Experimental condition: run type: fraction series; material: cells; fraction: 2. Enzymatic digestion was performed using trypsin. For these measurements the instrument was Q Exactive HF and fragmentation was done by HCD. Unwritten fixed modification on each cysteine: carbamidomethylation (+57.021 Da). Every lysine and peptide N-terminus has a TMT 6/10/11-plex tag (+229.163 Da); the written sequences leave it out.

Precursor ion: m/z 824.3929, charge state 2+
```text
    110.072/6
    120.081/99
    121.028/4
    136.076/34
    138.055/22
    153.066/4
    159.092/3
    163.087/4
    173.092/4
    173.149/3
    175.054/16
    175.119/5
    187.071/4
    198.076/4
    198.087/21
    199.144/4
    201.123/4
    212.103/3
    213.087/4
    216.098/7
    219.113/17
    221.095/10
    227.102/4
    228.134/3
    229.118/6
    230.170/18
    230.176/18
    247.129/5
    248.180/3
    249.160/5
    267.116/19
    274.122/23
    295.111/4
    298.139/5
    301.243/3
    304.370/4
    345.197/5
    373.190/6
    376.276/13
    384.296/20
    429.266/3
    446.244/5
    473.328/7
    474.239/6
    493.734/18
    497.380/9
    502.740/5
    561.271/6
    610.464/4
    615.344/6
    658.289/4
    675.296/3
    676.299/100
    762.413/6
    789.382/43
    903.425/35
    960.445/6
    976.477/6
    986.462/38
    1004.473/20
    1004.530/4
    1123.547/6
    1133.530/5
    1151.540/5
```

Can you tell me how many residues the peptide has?
12 residues in total.

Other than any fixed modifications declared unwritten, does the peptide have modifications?
Negative.

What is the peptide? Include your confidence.
DESDINTFIYMA (very high)

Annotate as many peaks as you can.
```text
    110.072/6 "?"
    120.081/99 "Imm-F"
    121.028/4 "?"
    136.076/34 "Imm-Y"
    138.055/22 "?"
    153.066/4 "?"
    159.092/3 "?"
    163.087/4 "?"
    173.092/4 "?"
    173.149/3 "?"
    175.054/16 "?"
    175.119/5 "?"
    187.071/4 "?"
    198.076/4 "?"
    198.087/21 "internal NT-H2O"
    199.144/4 "?"
    201.123/4 "internal DI-CO"
    212.103/3 "?"
    213.087/4 "?"
    216.098/7 "internal NT"
    219.113/17 "?"
    221.095/10 "y2"
    227.102/4 "?"
    228.134/3 "internal IN"
    229.118/6 "internal DI"
    230.170/18 "intact tag"
    230.176/18 "?"
    247.129/5 "?"
    248.180/3 "?"
    249.160/5 "?"
    267.116/19 "internal YM-CO"
    274.122/23 "?"
    295.111/4 "internal YM"
    298.139/5 "?"
    301.243/3 "?"
    304.370/4 "?"
    345.197/5 "b1"
    373.190/6 "?"
    376.276/13 "?"
    384.296/20 "?"
    429.266/3 "?"
    446.244/5 "a2"
    473.328/7 "?"
    474.239/6 "b2"
    493.734/18 "?"
    497.380/9 "?"
    502.740/5 "?"
    561.271/6 "b3"
    610.464/4 "?"
    615.344/6 "?"
    658.289/4 "b4-H2O"
    675.296/3 "?"
    676.299/100 "b4"
    762.413/6 "?"
    789.382/43 "b5"
    903.425/35 "b6"
    960.445/6 "?"
    976.477/6 "a7"
    986.462/38 "b7-H2O"
    1004.473/20 "b7"
    1004.530/4 "?"
    1123.547/6 "a8"
    1133.530/5 "b8-H2O"
    1151.540/5 "b8"
```

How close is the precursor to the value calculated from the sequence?
Taking 824.3923 as the calculated m/z, the error equals +0.7 ppm.

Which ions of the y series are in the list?
y2.